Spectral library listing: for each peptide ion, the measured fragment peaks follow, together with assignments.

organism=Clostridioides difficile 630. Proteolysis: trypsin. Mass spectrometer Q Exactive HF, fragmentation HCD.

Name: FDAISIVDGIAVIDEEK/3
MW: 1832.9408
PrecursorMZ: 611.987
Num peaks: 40
120.081 366 immonium F
129.103 241 y1-H2O
133.086 641
143.118 308 int GI-CO
147.113 220 y1
157.134 139 int AI-CO
171.113 75 int GI
173.129 191 int IS-CO
177.112 160
185.129 119 int AI
185.166 134
201.123 217 int IS
210.013 261
235.108 67 a2
239.095 143
258.144 247 y2-H2O
263.103 468 b2
276.156 194 y2
283.172 70
299.063 144
301.058 67
334.140 440 b3
355.070 379
357.068 622
369.177 68
387.191 259 y3-H2O
403.161 75
405.198 176 y3
445.208 135
516.242 370 b5-H2O
520.228 527 y4
534.254 75 b5
629.329 147 b6-H2O
633.310 778 y5
647.338 76 b6
732.377 522 y6
803.414 999 y7
918.461 81 b9
973.521 169 y9
1088.553 180 y10
Probability correct: 99%

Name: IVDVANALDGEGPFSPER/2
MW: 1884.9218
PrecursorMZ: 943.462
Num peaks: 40
136.075 64
175.119 207 y1
185.165 415 a2
187.107 226 int VD-CO
212.103 276
213.160 277 b2
215.103 151 int VD
286.139 191 int DVA
306.000 71
314.171 149 int VDV
328.187 944 b3
343.141 81
385.207 135 int VDVA
399.266 104
401.216 512 y3
426.185 65
427.255 116 b4
471.219 183 y4-NH3
488.245 241 y4
553.263 65
567.303 77
584.300 70
662.336 159
683.372 175 b7
732.374 236 y6
789.392 807 y7
918.430 166 y8
945.450 368
946.458 472
975.454 999 y9
1045.530 237
1090.478 900 y10
1157.611 68
1158.604 75
1203.564 852 y11
1274.607 417 y12
1275.595 64
1388.649 647 y13
1459.684 549 y14
1673.762 125 y16
Probability correct: 90%

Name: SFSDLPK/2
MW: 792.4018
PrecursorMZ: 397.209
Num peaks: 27
120.081 373 immonium F
127.087 13
129.102 145 y1-H2O
130.086 56 y1-NH3
136.076 32
144.081 60
147.113 111 y1
162.091 116
173.092 13
175.119 40
207.113 999 a2
210.559 19
210.582 33
226.155 114 y2-H2O
235.108 64 b2
244.166 584 y2
316.150 14 int SDL
357.250 98 y3
458.737 16
466.278 16
472.277 37 y4
492.233 12
537.320 12
541.301 10 y5-H2O
559.309 357 y5
569.297 13
706.373 17 y6
Probability correct: 99%

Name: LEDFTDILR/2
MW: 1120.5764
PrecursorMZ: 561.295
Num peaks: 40
102.055 114 immonium E
120.081 382 immonium F
129.102 109
130.087 23
136.076 113
147.113 32
152.108 29
157.097 21
175.119 211 y1
197.128 88
199.181 24
210.894 34
210.919 93
215.117 30
215.139 633 a2
227.065 27
235.108 31 int DF-CO
243.134 276 b2
249.124 81 int FT
263.102 32 int DF
271.176 30 y2-NH3
277.119 63
288.202 26 y2
305.990 24
358.161 131 b3
401.287 262 y3
479.175 29 int DFTD
486.755 22
516.318 123 y4
617.363 251 y5
688.428 67
764.430 410 y6
799.468 25
817.470 65
862.433 22 y7-NH3
879.264 33
879.458 999 y7
990.485 80 y8-H2O
1008.503 310 y8
1021.560 84
Probability correct: 99%

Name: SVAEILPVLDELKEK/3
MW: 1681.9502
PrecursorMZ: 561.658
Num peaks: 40
114.092 108
120.081 26
129.103 88 y1-H2O
136.076 72
147.113 21 y1
159.113 999 a2
169.134 106 int PV-CO
173.092 90 int AE-CO
187.108 237 b2
197.129 85 int PV
199.181 52
201.087 374 int AE
215.139 60 int EI-CO
243.133 54 int EI
258.145 57 b3
276.157 20 y2
286.177 47
305.966 26
306.005 26
310.214 25 int LPV
314.133 18
314.171 321 int AEI
404.251 27 y3
425.238 49 int PVLD
427.255 18 int AEIL
517.335 24 y4
535.808 257 y9++
554.285 29 int PVLDE
592.348 28 y10++
646.376 48 y5
667.366 65 int PVLDEL
761.409 62 y6
762.403 18
795.460 48
874.489 183 y7
906.485 17
924.501 46
973.556 71 y8
1070.610 519 y9
1183.692 18 y10
Probability correct: 99%

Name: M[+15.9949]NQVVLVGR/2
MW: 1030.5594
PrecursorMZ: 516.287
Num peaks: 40
101.072 118 immonium Q
110.072 105
120.081 126
129.103 321
130.086 102
136.076 140
147.113 134
167.093 102
175.119 226 y1
181.061 113
183.113 113
183.150 119
198.087 115 b2-CH4SO
199.181 317
217.064 246
217.134 285
227.176 98
232.141 366 y2
245.129 150
262.085 327 b2
309.121 168
326.146 104 b3-CH4SO
331.209 265 y3
373.117 164 b3-NH3
390.142 282 b3
444.293 510 y4
489.215 108 b4
543.362 999 y5
589.330 102
616.268 105
642.431 752 y6
643.445 157
753.464 144 y7-NH3
770.492 396 y7
788.427 272
804.387 151
834.409 162
884.540 145 y8
895.507 98
935.493 171
Probability correct: 99%